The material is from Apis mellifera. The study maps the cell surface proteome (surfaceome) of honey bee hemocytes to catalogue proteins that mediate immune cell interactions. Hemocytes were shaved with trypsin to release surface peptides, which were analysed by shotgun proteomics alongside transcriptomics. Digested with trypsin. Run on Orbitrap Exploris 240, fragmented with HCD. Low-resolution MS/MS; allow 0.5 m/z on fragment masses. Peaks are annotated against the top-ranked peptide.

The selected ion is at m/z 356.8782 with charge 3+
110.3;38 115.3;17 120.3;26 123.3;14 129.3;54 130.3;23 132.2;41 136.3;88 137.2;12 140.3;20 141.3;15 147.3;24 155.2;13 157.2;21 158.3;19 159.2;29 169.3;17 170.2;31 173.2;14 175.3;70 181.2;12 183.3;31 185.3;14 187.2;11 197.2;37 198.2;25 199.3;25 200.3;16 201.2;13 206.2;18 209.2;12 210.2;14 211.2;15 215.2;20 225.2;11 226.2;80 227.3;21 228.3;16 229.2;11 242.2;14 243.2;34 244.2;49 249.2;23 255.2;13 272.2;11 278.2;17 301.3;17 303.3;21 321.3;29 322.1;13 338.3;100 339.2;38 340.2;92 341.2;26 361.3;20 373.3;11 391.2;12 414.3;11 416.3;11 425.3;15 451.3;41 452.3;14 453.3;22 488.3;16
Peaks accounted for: 136.3 Imm-Y, 175.3 y1, 338.3 y2, 391.2 b3, 451.3 y3, 452.3 y3+i
Putative IDs: {"KVYNLLYR": 0.98}
Modified residues: none; Formula: C51H81N13O12; Calculated monoisotopic mass: 1067.6128 Da; Mass error: +0.0 ppm; Matched intensity: 20%; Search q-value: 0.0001; Source protein: Hexamerin 70a (Hex70a, A0A8U0WQF3); Neutral mass: 1067.613 Da; Stretches of unproven order: K1-Y3, N4-L5